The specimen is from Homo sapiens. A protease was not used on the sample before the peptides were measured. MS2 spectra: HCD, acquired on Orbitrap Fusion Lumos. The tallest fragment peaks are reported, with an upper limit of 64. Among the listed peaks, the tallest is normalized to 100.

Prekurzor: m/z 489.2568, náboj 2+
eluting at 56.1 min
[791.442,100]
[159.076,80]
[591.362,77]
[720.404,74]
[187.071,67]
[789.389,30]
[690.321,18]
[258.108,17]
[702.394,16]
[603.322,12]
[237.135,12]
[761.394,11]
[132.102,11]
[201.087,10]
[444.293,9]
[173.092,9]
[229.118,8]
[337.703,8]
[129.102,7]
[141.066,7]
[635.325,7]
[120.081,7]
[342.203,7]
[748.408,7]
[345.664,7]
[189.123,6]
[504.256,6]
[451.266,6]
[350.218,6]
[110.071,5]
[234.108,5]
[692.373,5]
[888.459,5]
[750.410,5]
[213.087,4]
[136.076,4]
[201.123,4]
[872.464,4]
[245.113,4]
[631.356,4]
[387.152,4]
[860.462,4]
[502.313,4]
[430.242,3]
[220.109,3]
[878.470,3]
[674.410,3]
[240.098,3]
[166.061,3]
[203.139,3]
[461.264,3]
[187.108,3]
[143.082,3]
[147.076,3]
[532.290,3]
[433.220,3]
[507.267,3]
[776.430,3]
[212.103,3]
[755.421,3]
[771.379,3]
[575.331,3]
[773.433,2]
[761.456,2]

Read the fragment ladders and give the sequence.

The precursor ion (m/z 489.2568, charge 2+) has a neutral mass of 976.499 Da.

y series, reading in from the C-terminus, initial value water plus a proton (19.018):
y2 189.123: +170.105 = a gap (could be A + V, or G + L/I, in either order)
y4 444.293: +255.170 = a gap (could be R + V, in either order)
y5 591.362: +147.069 = F
y6 720.404: +129.042 = E
y7 791.442: +71.038 = A
MH+ minus the last y ion: 186.06 = a gap (could be W, or A + D, or E + G, in either order)

b series, N-terminal residue first, counted from a proton (1.007):
b ion 187.071: +186.064 = a gap (could be W, or A + D, or E + G, in either order)
b ion 258.108: +71.037 = A
b ion 387.152: +129.044 = E
b ion 690.321: +303.169 = a gap (could be F + R, in either order)
b ion 789.389: +99.068 = V
b ion 888.459: +99.070 = V
Remainder from the last b ion to MH+ minus water: 71.04 = A

Joining the ladders at b 690.321 and y 444.293: 156.10 = R

Putting the steps together: (186.064 Da)AEFRVVA. This is not a full sequence.

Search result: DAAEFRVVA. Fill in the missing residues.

186.064 Da is DA, whose residues add up to 186.064.
Whole peptide: calculated 976.498 Da, measured 976.499.

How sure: secure, 99%
Fragment annotation: [(189.123, "y2 +VA"), (444.293, "y4 +RV"), (591.362, "y5 +F"), (720.404, "y6 +E"), (791.442, "y7 +A"), (187.071, "b2 +DA"), (258.108, "b3 +A"), (387.152, "b4 +E"), (690.321, "b6 +FR"), (345.664, "b6^2+"), (789.389, "b7 +V"), (888.459, "b8 +V"), (702.394, "y6-H2O"), (773.433, "y7-H2O"), (240.098, "b3-H2O"), (771.379, "b7-H2O"), (159.076, "a2"), (761.394, "a7"), (860.462, "a8"), (143.082, "int AA"), (173.092, "int AE-CO"), (201.087, "int AE"), (433.220, "int EFR"), (502.313, "int FRVV"), (504.256, "int AEFR"), (532.290, "int EFRV"), (120.081, "immonium F")]